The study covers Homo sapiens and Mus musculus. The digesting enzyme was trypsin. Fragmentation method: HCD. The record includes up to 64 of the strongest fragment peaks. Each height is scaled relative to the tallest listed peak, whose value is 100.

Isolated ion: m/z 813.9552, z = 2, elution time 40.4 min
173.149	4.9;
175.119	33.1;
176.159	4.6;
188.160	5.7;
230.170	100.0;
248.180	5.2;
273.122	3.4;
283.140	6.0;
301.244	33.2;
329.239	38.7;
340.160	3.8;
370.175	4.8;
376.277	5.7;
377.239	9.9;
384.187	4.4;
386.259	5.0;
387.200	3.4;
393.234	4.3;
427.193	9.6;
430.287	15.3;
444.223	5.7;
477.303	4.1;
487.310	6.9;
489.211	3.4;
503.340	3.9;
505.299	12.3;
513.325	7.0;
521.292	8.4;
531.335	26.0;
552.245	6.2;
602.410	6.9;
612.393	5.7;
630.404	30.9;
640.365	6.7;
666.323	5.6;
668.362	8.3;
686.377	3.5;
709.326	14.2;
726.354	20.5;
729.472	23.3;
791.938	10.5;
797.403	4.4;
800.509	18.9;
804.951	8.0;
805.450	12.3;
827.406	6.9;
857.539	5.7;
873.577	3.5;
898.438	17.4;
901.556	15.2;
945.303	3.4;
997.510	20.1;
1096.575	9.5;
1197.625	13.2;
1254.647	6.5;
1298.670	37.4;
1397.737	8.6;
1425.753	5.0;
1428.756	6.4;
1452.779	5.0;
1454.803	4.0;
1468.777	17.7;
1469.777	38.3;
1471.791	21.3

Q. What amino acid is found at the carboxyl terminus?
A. Arginine (R).

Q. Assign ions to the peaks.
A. 175.119 -> y1 +R, 387.200 -> y3 +PD, 444.223 -> y4 +G, 726.354 -> y7 +PGQ, 827.406 -> y8 +T, 898.438 -> y9 +A, 997.510 -> y10 +V, 1096.575 -> y11 +V, 1197.625 -> y12 +T, 1298.670 -> y13 +T, 329.239 -> b1 +[TMT6plex]-V, 430.287 -> b2 +T, 531.335 -> b3 +T, 630.404 -> b4 +V, 729.472 -> b5 +V, 800.509 -> b6 +A, 901.556 -> b7 +T, 1452.779 -> b13, 273.122 -> y2-NH3, 370.175 -> y3-NH3, 427.193 -> y4-NH3, 709.326 -> y7-NH3, 513.325 -> b3-H2O, 612.393 -> b4-H2O, 301.244 -> a1, 503.340 -> a3, 602.410 -> a4, 804.951 -> precursor-H2O++, 805.450 -> precursor-NH3++, 283.140 -> int. PGQ, 340.160 -> int. PGQG, 384.187 -> int. TPGQ, 552.245 -> int. PGQGPD, 230.170 -> intact tag

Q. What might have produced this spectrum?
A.
1. [TMT6plex]-VTTVVATPGQGPDR	high, 99%

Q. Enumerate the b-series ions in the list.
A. b1, b2, b3, b4, b5, b6, b7 and b13.

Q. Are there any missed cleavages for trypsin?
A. None present.